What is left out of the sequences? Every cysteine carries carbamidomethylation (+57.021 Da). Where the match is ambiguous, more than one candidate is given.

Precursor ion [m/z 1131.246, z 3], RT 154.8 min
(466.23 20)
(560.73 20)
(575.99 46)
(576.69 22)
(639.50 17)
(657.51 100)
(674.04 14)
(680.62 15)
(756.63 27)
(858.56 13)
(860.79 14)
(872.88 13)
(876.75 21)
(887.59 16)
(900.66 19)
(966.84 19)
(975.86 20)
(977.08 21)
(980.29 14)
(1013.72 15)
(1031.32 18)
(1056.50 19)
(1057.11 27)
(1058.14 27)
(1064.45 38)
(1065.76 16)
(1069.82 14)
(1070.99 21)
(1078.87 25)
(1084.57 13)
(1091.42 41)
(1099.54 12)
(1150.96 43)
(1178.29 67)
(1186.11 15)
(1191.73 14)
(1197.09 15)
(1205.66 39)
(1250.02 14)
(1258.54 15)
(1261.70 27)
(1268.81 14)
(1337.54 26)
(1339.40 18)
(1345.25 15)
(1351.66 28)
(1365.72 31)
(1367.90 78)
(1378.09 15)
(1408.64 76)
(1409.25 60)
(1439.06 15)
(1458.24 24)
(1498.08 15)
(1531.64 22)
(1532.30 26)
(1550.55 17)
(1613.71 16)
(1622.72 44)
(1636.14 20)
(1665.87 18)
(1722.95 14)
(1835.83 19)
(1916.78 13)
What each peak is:
- y7+, 657.51
- y8+, 756.63
- y12+, 1150.96
- y12++, 575.99
- y19++, 977.08
- y23++, 1178.29
- y24++, 1258.54
- y25++, 1351.66
- y26++, 1408.64
- y27++, 1458.24
- y29+++, 1064.45
- b7+, 876.75
- b14+, 1665.87
- b15+, 1722.95
- b17++, 975.86
- b18++, 1057.11
- b22++, 1268.81
- b24++, 1367.90
- b30++, 1622.72
- y7-H2O+, 639.50
- b7-H2O+, 858.56
- b17-H2O++ or y27-H2O+++, 966.84
Possible identities:
#1 SIQFVDWCPTGFKVGINYQPPTVVPGGDLAK picked at isotope +1 [85%]
#2 something unlisted [15%]
Elemental formula: C157H236N38O44S
Share of listed intensity explained: 48%
Bond coverage: 16 of 30
Observed mass: 3390.716 Da (M+1 peak)
Order not fixed by the main ion series: S1-I2, Q3-F4, P9-F12, K13-V14, I16-N17, P20-T22, P25-A30

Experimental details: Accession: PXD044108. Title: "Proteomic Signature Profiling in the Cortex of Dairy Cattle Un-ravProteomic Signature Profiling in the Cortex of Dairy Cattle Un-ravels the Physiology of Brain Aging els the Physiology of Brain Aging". The sample comes from Bos taurus. Sample conditions: material: brain cortex; health: healthy; treatment: aged (16-24 years). Peptides were generated by digestion with trypsin. Acquisition: CID on LTQ Orbitrap. Fragment m/z values are accurate only to about 0.5.